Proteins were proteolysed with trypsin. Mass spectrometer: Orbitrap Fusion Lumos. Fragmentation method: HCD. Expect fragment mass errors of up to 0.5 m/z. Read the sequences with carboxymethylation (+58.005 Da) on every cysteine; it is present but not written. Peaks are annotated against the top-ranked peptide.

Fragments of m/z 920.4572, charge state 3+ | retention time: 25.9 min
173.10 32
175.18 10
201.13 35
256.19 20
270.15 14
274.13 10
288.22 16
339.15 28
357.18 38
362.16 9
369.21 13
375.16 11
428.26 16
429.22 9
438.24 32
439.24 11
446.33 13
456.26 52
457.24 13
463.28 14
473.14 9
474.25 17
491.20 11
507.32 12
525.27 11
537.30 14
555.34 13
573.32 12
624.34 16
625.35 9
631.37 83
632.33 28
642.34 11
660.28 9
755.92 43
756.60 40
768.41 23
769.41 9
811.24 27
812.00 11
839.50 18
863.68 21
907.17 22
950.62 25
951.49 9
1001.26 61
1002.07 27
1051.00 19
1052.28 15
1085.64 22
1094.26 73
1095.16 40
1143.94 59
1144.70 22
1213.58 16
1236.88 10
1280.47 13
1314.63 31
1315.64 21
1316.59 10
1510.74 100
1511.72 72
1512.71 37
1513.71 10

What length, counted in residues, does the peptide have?
Its length is 27 residues.

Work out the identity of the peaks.
y3 +NTK	362.16
y4 +T	463.28
y6 +PA	631.37
y7 +H	768.41
y8 +A	839.50
y11 +CNV	1213.58
y12 +T	1314.63
y14 +PV	1510.74
y14(2+)	755.92
y16(2+) +SQ	863.68
y17(2+) +S	907.17
y18(2+) +S	950.62
y19(2+) +T	1001.26
y20(2+) +V	1051.00
y21(2+) +S	1094.26
y22(2+) +V	1143.94
y24(2+) +SV	1236.88
y25(2+) +S	1280.47
b2 +SL	201.13
b3 +S	288.22
b4 +S	375.16
b5 +V	474.25
b6 +V	573.32
b7 +S	660.28
b3-H2O	270.15
b4-H2O	357.18
b5-H2O	456.26
b6-H2O	555.34
b7-H2O	642.34
a2	173.10
y4-NH3 or a5	446.33
b5-H2O isotope	457.24
y6 isotope	632.33
y7 isotope	769.41
y12 isotope	1315.64
y14 isotope	1511.72

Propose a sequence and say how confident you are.
SLSSVVSVTSSSQPVTCNVAHPATNTK
Probability correct: 99%
Could also be: -

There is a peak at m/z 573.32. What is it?
The annotation at m/z 573.32 is b6, which stands for the first 6 residues (SLSSVV), charge 1+.

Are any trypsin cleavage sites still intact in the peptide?
There are none.